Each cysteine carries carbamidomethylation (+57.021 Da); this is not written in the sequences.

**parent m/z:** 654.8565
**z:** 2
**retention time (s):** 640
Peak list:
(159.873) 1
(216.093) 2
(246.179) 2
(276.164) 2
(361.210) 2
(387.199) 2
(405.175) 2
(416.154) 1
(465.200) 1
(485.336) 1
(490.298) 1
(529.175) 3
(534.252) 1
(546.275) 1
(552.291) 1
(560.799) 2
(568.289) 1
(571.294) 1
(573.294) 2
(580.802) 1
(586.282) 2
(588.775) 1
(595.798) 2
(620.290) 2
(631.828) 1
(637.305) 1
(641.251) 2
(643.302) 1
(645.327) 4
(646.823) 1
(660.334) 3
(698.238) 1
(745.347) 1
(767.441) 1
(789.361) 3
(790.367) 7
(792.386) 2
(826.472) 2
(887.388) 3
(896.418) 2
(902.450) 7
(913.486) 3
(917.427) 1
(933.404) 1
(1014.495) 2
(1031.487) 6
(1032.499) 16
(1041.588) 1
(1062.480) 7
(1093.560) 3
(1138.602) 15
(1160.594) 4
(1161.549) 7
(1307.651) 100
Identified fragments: y4 485.336 | y7 +PDE 826.472 | y8 +S 913.486 | y10 +PQ 1138.602 | y10-H2O^2+ 560.799 | b10-NH3 1032.499 | b11-NH3^2+ 573.294
Best match: AVPQSPDEKPLK [50%]; anything else [50%]

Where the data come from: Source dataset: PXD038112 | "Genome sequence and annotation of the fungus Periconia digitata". The sample analysed here came from Periconia digitata. Proteins were subjected to digestion with trypsin. The spectra were recorded on timsTOF Pro.